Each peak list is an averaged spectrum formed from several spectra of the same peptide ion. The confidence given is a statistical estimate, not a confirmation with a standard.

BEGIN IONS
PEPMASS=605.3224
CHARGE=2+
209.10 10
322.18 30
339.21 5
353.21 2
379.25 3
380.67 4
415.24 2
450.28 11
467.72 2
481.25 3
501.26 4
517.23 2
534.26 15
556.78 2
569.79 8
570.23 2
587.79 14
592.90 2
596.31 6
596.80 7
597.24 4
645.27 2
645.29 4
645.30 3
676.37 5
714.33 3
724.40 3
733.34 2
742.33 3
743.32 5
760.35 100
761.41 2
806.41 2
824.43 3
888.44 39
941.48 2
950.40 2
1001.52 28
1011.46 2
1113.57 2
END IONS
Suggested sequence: AHLKPEPFDR
ID confidence: 99%
Other contenders: n/a
Modified residues: none | Calculated mass: 1208.6302 Da | Share of listed intensity explained: 80% | Bond coverage: 5 of 9
Fragment assignments: y4 at 534.26, y6 at 760.35, y6 2+ at 380.67, y7 at 888.44, y8 at 1001.52, y8 2+ at 501.26, y9 2+ at 569.79, b2 at 209.10, b3 at 322.18, b4 at 450.28, b6 at 676.37, y4-NH3 at 517.23, y5-H2O at 645.30, y6-H2O at 742.33, y6-NH3 at 743.32, p-H2O 2+ at 596.31, p-NH3 2+ at 596.80

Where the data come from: Organism: Zea mays. The peptide ions were fragmented by CID.